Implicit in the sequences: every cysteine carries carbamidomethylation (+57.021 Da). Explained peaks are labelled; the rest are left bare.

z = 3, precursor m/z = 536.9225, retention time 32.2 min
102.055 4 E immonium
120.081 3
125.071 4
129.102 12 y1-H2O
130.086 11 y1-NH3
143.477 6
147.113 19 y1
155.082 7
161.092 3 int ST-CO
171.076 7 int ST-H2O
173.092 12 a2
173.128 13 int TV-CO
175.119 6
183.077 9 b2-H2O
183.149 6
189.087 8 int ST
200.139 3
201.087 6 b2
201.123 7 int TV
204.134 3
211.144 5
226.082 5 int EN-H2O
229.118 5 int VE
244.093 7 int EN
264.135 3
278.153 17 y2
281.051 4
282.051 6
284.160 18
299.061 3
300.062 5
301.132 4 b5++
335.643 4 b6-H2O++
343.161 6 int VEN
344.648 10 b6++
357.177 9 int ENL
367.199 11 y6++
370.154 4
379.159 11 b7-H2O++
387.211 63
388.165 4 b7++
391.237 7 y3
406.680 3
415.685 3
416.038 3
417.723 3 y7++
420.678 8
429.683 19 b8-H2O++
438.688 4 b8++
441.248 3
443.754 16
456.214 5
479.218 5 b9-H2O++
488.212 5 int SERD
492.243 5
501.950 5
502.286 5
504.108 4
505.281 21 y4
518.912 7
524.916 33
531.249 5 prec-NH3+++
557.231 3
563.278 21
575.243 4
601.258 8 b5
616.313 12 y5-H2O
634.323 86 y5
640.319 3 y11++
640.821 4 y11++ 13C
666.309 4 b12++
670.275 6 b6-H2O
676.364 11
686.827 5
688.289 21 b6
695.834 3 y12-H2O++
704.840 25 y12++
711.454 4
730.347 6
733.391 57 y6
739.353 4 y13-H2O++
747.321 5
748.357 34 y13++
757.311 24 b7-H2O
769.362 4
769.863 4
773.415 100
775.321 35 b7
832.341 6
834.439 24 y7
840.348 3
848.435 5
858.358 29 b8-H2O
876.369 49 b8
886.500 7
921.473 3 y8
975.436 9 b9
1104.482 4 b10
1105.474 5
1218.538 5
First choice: [Acetyl]-ASERDSSTVENLMK
Certainty: fair

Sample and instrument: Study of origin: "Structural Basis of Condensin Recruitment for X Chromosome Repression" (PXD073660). Sample organism: Caenorhabditis elegans. The sample: treatment: BS3 cross-linking; dose: 0.5 mM BS3; extract: in-gel trypsin digest of cross-linked bands. Digestion enzyme: trypsin. Mass spectrometer: Orbitrap Ascend.